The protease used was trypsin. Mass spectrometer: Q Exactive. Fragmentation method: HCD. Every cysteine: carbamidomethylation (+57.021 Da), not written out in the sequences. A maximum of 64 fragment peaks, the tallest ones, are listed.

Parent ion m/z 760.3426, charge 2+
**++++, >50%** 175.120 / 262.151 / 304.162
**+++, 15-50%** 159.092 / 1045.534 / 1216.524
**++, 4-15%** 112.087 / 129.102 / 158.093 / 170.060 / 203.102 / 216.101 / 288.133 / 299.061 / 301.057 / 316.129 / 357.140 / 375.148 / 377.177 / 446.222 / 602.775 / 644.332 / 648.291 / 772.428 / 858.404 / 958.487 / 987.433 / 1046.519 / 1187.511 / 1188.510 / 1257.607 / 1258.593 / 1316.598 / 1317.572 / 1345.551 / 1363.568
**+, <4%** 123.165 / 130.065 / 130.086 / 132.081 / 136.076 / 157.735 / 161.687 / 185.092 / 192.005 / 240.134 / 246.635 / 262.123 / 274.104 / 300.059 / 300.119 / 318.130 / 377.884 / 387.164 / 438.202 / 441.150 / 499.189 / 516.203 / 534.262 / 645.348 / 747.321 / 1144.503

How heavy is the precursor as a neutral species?
M = (m/z − 1.00728) × 2 = 1518.671 Da.

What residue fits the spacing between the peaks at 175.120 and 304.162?
The gap is 129.042, which matches glutamate (E), residue mass 129.043.

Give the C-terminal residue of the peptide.
That is arginine (R).

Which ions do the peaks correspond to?
304.162 y2
175.120 y1
1216.524 b10
159.092 imm. W
316.129 b2
1188.510 y10-NH3 isotope
1345.551 b11
1187.511 y10-NH3
1317.572 a11
288.133 a2
602.775 y10^2
858.404 y7-NH3
112.087 imm. R-NH3
987.433 y8-NH3
648.291 y5
158.093 y1-NH3
516.203 b4
387.164 b3
534.262 y4

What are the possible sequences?
WEAEEARNTEER
Estimated confidence: confident